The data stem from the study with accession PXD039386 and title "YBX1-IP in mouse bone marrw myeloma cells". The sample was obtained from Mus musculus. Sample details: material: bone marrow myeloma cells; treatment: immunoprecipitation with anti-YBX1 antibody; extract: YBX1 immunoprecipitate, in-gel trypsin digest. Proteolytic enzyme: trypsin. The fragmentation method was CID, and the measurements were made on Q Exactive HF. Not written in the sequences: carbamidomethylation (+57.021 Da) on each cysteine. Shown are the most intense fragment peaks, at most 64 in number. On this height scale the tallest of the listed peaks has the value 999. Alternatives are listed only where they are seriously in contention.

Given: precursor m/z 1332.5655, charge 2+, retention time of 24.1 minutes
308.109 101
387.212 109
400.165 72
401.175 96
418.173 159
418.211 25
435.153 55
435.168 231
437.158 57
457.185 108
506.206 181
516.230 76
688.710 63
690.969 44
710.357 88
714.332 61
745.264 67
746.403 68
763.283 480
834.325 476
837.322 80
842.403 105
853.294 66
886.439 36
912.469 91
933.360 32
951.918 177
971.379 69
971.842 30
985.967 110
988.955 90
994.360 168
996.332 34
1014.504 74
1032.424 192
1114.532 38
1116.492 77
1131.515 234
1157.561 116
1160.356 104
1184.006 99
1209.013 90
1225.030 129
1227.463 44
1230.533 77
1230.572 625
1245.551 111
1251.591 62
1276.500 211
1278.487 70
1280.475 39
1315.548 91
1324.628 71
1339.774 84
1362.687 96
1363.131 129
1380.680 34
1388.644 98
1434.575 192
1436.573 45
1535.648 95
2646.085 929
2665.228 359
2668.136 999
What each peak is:
435.168: y5
506.206: y6 +A
763.283: y8 +PC
834.325: y9 +A
994.360: y10 +C
1276.500: y13 +PNA
1434.575: y15 +GT
418.173: b4
933.360: b9
1032.424: b10 +V
1131.515: b11 +V
1230.572: b12 +V
1388.644: b14 +GT
400.165: b4-H2O
Match: VCSAPCSGNVVVGTPNACAPCAGAGAC
Estimated confidence: 90%
Could also be: none close
Molecular formula: C104H170N34O38S5 | Calculated monoisotopic mass: 2663.1019 Da | Explained intensity: 36% | Bond coverage: 11 of 26 | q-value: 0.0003 | Source protein: Keratin, type II cuticular Hb6 (Krt86, P97861) | Residues: 453-479 | Observed mass: 2663.116 Da | Cleavage: one end was not made by the enzyme